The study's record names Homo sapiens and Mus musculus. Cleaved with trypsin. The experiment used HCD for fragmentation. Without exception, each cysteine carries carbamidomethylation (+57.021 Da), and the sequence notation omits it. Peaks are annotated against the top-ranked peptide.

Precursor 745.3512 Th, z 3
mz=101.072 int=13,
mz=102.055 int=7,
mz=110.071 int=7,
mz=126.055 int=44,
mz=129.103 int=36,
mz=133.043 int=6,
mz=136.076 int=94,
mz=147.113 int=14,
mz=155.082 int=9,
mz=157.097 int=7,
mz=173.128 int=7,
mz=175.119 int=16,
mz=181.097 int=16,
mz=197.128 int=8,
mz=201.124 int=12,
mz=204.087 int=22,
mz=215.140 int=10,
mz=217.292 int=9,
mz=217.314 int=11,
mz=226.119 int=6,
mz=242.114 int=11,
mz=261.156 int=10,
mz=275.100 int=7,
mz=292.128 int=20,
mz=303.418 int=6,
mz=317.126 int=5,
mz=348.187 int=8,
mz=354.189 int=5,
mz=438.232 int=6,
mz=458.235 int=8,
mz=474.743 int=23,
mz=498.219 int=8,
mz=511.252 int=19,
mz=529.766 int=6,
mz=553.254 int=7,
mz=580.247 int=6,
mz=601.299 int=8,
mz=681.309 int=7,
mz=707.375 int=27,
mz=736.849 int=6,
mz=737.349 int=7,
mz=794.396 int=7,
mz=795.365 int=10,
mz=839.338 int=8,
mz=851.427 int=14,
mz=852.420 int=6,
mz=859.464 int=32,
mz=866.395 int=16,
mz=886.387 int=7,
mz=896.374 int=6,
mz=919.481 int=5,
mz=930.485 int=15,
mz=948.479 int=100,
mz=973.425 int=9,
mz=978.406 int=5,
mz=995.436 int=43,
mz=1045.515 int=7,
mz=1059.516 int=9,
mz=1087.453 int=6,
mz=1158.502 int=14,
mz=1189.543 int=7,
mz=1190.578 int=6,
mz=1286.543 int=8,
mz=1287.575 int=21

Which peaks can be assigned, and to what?
948.48 (y9) | 136.08 (immonium Y) | 995.44 (b9) | 129.10 (a2) | 707.38 (y6) | 474.74 (y9++) | 292.13 (int YQ) | 511.25 (y4) | 866.40 (b8) | 1158.50 (b10) | 147.11 (y1) | 851.43 (y8) | 101.07 (immonium Q) | 242.11 (int PGS) | 795.37 (b7) | 261.16 (y2) | 155.08 (int PG) | 1059.52 (y10-NH3) | 348.19 (y3) | 498.22 (b9++) | 1286.54 (b11) | 601.30 (int PGSPVY) | 197.13 (int PV) | 157.10 (b2) | 681.31 (b6) | 794.40 (y7) | 102.06 (immonium E) | 553.25 (b5) | 110.07 (immonium H) | 438.23 (int PGSPV) | 226.12 (int QP) | 133.04 (immonium C(cam)) | 529.77 (y10-H2O++) | 354.19 (y6++) | 978.41 (b9-NH3) | 317.13 (b3)

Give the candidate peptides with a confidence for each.
GVCVHQNAEYQPGSPVYSNK
Confidence: near certain

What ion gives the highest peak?
The signal at m/z 948.479 corresponds to y9, namely the last 9 residues (PGSPVYSNK), charge 1+.

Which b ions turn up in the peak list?
b2, b3, b5, b6, b7, b8, b9, b10 and b11.

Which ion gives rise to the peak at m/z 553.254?
It is b5 at m/z 553.254: the first 5 residues (GVCVH), charge 1+.

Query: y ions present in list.
y1, y2, y3, y4, y6, y7, y8 and y9.